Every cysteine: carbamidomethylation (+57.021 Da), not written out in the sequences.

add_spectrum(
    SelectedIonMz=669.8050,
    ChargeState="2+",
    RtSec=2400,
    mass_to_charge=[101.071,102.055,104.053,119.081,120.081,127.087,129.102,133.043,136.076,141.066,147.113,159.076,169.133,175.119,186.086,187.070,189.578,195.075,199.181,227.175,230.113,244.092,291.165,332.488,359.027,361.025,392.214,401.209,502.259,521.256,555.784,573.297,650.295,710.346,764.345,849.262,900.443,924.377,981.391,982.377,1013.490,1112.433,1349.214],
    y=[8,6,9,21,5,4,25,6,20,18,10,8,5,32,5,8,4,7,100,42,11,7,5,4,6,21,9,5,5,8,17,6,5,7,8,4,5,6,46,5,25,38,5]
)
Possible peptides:
* LIMGCNEETGSK (firm)
Mods: only the fixed ones
Elemental formula: C53H91N15O21S2
Explained intensity: 59%
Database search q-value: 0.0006
Peak assignments: [(199.181, "a2"), (981.391, "y9"), (227.175, "b2"), (1112.433, "y10"), (129.102, "y1-H2O"), (141.066, "internal TG-H2O"), (147.113, "y1"), (392.214, "y4"), (104.053, "M immonium"), (521.256, "y5"), (159.076, "internal TG"), (764.345, "y7"), (244.092, "internal NE"), (924.377, "y8"), (102.055, "E immonium"), (133.043, "C(cam) immonium"), (650.295, "y6"), (291.165, "y3")]

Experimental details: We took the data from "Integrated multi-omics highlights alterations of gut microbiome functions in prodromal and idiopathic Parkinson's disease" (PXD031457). Sample details: organism: human gut metagenome; material: feces. Digestion of the proteins employed trypsin. Acquisition instrument: Q Exactive HF.